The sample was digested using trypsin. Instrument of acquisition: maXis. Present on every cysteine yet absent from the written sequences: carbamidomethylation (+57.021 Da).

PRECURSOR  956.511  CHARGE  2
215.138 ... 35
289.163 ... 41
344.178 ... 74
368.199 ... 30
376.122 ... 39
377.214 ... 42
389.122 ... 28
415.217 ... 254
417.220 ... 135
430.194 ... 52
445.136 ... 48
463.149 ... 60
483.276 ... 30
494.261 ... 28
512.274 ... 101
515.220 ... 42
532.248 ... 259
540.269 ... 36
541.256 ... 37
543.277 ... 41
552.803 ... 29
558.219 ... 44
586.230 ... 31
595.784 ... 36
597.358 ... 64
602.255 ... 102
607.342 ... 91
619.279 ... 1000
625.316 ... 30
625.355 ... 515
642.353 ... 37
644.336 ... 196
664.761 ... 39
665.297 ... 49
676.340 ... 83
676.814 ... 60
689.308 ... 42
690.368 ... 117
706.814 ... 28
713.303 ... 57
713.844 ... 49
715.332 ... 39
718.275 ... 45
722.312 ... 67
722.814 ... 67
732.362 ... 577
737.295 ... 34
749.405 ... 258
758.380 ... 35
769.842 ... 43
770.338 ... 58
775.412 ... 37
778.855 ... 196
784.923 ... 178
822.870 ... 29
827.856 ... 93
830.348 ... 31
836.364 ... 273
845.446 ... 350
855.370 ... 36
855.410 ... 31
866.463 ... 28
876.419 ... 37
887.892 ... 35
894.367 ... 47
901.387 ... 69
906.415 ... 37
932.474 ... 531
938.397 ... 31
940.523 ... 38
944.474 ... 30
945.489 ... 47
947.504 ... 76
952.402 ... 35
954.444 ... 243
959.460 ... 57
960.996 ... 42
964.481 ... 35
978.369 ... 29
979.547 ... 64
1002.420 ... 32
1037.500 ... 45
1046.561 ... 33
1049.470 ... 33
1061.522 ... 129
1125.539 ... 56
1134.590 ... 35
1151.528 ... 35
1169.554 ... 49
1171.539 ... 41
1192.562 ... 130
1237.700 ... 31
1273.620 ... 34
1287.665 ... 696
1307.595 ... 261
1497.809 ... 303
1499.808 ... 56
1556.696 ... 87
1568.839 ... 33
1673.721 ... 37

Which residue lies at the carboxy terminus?
That is arginine (R).

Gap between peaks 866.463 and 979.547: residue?
gap=113.084; residue=leucine or isoleucine (L/I); residue mass=113.084

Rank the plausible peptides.
TLEAPLPGSLSAVNNATTR (confidence 0.99)

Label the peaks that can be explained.
b2 = 215.138; b3 = 344.178; y3 = 377.214; b4 = 415.217; b5-H2O = 494.261; b5 = 512.274; a6 = 597.358; b6-H2O = 607.342; b6 = 625.355; y13^2 = 644.336; y6 = 676.340; y15^2 = 749.405; y7-NH3 = 758.380; y7 = 775.412; y16^2 = 784.923; b9 = 866.463; precursor-H2O^2 = 947.504; b10 = 979.547; y10 = 1046.561; y13 = 1287.665; y15 = 1497.809; y16 = 1568.839
Probable co-eluting peptide: VAMTHPM[Oxidation]AVTNCNIDMESLISDQNR, charge 3, m/z 955.10; its peaks: y2 = 289.163; y3 = 417.220; y4 = 532.248; y5 = 619.279; y6 = 732.362; y7 = 845.446; y8 = 932.474; y9 = 1061.522; y10 = 1192.562; y11 = 1307.595; b14 = 1556.696